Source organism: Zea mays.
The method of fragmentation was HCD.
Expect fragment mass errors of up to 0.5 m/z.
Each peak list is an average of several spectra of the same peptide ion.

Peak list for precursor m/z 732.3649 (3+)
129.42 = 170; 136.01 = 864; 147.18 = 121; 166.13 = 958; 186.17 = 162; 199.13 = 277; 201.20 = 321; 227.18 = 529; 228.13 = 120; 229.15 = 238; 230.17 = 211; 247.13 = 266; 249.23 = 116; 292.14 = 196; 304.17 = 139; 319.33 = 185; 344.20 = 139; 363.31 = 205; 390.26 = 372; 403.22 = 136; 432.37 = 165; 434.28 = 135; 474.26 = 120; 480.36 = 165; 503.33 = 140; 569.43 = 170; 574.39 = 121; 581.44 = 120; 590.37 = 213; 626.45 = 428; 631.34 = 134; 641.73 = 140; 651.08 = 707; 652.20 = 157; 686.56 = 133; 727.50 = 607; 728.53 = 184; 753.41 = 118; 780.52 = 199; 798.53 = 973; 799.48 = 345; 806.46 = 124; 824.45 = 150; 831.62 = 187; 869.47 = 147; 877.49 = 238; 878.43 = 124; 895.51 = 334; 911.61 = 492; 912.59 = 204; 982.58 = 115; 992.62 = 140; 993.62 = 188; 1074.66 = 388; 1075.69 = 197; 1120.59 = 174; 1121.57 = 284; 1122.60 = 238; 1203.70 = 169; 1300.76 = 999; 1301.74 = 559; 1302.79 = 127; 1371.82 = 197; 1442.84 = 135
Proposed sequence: VM(+15.99)GTQGYAAPEYLATGHLTAK (99%)
Modified residues: oxidation on M2; Monoisotopic mass: 2194.0729 Da; Intensity explained: 66%
Identified fragments:
ion	m/z
y12	1300.76
y8	798.53
imm Y	136.01
y12++	651.08
y7	727.50
y12 iso1	1301.74
y9	911.61
y6	626.45
y10	1074.66
y8 iso1	799.48
b9	895.51
y2-NH3	201.20
b11	1121.57
b2	247.13
b2-H2O	229.15
b9-H2O	877.49
b11 iso1	1122.60
b6	590.37
y9 iso1	912.59
y8-H2O	780.52
y10 iso1	1075.69
y13	1371.82
y3	319.33
y7 iso1	728.53
y5	569.43
y11	1203.70
y4	432.37
b8	824.45
b10	992.62
b3	304.17
y14	1442.84
y13++	686.56
b8-H2O	806.46
y1	147.18
b7	753.41